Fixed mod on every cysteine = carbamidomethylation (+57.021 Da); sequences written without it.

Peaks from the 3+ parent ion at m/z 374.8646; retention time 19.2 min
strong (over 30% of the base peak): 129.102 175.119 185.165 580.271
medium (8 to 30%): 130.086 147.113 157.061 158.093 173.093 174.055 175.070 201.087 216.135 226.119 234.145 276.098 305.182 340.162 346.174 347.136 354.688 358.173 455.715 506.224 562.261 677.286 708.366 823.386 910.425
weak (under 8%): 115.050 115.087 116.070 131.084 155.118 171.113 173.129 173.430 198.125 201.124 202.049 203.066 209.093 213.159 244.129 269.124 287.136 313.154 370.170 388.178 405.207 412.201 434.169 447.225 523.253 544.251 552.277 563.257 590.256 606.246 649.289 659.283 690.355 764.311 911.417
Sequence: VLSDKGW(+31.99)ASK - fairly confident
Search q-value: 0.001
From protein: Elongation factor Tu (tuf, Q8R603)
Protein positions: 35-44
Residues whose order the peaks leave open: V1-L2
Peak assignments:
- y1, 147.113
- y2, 234.145
- y3, 305.182
- y4, 523.253
- y5, 580.271
- y6, 708.366
- y6^2, 354.688
- y7, 823.386
- y7^2, 412.201
- y8, 910.425
- y8^2, 455.715
- b2, 213.159
- y1-H2O, 129.102
- y1-NH3, 130.086
- y2-H2O, 216.135
- y4-NH3, 506.224
- y5-H2O, 562.261
- y6-H2O, 690.355
- y6-NH3^2, 346.174
- a2, 185.165
- internal LS-CO, 173.129
- internal SD-CO, 175.070
- internal LS, 201.124
- internal SD, 203.066
- internal DK, 244.129
- internal GW(+31.99), 276.098
- internal GW(+31.99)A, 347.136
- internal GW(+31.99)AS, 434.169

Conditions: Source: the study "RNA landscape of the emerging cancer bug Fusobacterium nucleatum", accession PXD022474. The biological material was derived from Fusobacterium nucleatum subsp. nucleatum ATCC 23726. Experimental condition: strain: ATCC 23726. Peptides were produced with trypsin as the protease. Note that the data were acquired on Orbitrap Fusion with HCD fragmentation.